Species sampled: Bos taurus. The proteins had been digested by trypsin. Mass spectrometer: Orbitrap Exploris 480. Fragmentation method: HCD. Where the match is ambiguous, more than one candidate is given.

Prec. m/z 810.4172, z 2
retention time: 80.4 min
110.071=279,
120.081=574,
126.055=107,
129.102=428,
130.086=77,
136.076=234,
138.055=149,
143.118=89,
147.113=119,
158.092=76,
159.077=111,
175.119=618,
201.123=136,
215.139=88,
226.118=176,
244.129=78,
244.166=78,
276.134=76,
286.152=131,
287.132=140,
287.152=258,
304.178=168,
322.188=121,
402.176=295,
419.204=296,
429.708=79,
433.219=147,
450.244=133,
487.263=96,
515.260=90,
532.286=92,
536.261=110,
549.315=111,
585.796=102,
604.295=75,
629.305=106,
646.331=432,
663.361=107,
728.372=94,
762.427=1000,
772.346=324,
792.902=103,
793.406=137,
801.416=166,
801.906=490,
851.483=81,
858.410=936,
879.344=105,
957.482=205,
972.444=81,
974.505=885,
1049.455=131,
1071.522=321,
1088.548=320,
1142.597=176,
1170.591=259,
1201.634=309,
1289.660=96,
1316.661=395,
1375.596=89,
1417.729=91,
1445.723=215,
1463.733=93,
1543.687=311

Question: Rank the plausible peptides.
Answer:
1. FRDLNPDVNVFQR: almost certain

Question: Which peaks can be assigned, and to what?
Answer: y6 (762.43), b7 (858.41), y8 (974.51), y1 (175.12), imm(F) (120.08), parent-17^2+ (801.91), b5 (646.33), y11 (1316.66), b9 (1071.52), y9 (1088.55), y10 (1201.63), b3 (419.20), b3-17 (402.18), b10 (1170.59), b2-17 (287.15), b12 (1445.72), b8 (957.48), a10 (1142.60), b2 (304.18), parent-18^2+ (801.42), y3-17 (433.22), y3 (450.24), y2-17 (286.15), y4 (549.32), b9^2+ (536.26), y5 (663.36), b5-17 (629.31), b10^2+ (585.80), y12-17^2+ (728.37), b4 (532.29), a12 (1417.73), b4-17 (515.26), b7^2+ (429.71), y1-17 (158.09), int(FQ) (276.13)

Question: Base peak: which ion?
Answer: The annotation at m/z 762.427 is y6, which stands for the last 6 residues (VNVFQR), charge 1+.

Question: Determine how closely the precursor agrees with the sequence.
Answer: Compared with the calculated m/z (810.4181), the error amounts to -1.1 ppm.

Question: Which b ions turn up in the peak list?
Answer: b2, b3, b4, b5, b7, b8, b9, b10 and b12.

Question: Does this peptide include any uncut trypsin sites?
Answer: 1 (after R2).